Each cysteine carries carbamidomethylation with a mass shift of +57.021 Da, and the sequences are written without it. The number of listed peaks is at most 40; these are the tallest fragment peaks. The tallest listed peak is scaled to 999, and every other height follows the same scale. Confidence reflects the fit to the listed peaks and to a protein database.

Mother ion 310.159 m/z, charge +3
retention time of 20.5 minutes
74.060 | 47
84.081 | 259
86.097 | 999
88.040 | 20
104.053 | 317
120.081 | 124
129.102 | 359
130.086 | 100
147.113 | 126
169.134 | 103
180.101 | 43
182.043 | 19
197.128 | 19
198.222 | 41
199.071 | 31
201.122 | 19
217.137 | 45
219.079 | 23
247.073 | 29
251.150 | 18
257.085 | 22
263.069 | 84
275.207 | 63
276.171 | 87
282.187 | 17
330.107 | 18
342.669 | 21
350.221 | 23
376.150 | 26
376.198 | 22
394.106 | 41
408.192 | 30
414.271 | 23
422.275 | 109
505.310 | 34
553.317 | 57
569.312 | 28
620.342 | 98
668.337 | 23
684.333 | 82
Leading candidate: LMDM[Oxidation]FKK (0.90); else LM[Oxidation]DMFKK (0.10)
PTMs: oxidation on M4; Backbone bonds with an ion: 6 of 6; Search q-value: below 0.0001; Source protein: Hemerythrin-like domain-containing protein (SMACR_07679, A0A8S8ZVJ3); Measured neutral mass: 927.455 Da; Stretches of unproven order: none
Peak identities under the best match: 74.060: y1++; 84.081: Imm-K-NH3; 86.097: Imm-L/I; 88.040: Imm-D; 104.053: Imm-M; 120.081: Imm-F; 129.102: y1-H2O; 130.086: y1-NH3; 147.113: y1; 217.137: a2; 219.079: MD-CO internal; 247.073: MD internal; 263.069: DM[Oxidation] internal; 275.207: y2; 276.171: FK internal; 342.669: y5++; 394.106: MDM[Oxidation] internal; 408.192: y6++; 422.275: y3; 505.310: y4-CH4SO; 569.312: y4; 620.342: y5-CH4SO; 684.333: y5

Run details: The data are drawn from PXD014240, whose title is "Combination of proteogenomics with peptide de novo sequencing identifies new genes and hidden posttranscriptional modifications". Biological source: Sordaria macrospora. Sample details: strain: R19027 (wild type); genotype: wild type; genome: PRJNA391581; material: mycelium; time: 7 days; medium: BMM liquid medium; method: trypsin digestion, pH 8. The proteins underwent trypsin digestion.